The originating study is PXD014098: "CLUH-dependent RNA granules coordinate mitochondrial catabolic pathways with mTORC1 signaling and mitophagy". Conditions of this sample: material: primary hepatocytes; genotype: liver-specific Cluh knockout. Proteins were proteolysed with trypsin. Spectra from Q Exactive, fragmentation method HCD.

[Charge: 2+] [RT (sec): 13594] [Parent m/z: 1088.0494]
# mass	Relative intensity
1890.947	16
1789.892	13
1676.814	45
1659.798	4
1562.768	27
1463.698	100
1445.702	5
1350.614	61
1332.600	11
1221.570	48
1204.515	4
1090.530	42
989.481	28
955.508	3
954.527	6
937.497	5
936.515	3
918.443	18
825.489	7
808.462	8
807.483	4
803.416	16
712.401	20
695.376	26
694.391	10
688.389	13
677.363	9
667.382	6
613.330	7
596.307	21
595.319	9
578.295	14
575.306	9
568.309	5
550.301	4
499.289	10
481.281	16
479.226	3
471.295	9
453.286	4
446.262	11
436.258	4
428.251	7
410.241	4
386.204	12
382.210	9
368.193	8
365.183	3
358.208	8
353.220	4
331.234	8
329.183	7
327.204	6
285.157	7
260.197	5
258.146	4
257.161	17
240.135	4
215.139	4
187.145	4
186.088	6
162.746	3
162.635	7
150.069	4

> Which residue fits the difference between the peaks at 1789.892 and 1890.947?
With a residue mass of 101.048, threonine (T) matches the gap of 101.055.

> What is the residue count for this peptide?
Residue count: 21.

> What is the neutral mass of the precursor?
2174.084 Da, found by subtracting 1.00728 from the m/z and multiplying the difference by 2.

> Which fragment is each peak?
260.197 y2; 331.234 y3; 446.262 y4; 575.306 y5; 688.389 y6; 803.416 y7; 918.443 y8; 989.481 y9; 1090.530 y10; 1221.570 y11; 1350.614 y12; 1463.698 y13; 1562.768 y14; 1676.814 y15; 1789.892 y16; 1890.947 y17; 186.088 b3; 285.157 b4; 386.204 b5; 499.289 b6; 613.330 b7; 712.401 b8; 825.489 b9; 954.527 b10; 428.251 y4-H2O; 1332.600 y12-H2O; 368.193 b5-H2O; 481.281 b6-H2O; 595.319 b7-H2O; 596.307 b7-NH3; 694.391 b8-H2O; 695.376 b8-NH3; 808.462 b9-NH3; 936.515 b10-H2O; 937.497 b10-NH3; 257.161 a4; 358.208 a5; 471.295 a6; 187.145 internal TL-CO; 215.139 internal TL; 240.135 internal GVT-H2O; 258.146 internal GVT; 327.204 internal LNV; 329.183 internal TLN

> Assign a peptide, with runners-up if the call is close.
GAGVTLNVLEMTADDLEN[Deamidated]ALK
Chance of being right: 99%
Lower-ranked matches: n/a

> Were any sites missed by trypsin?
No missed sites.

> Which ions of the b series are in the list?
b3, b4, b5, b6, b7, b8, b9 and b10.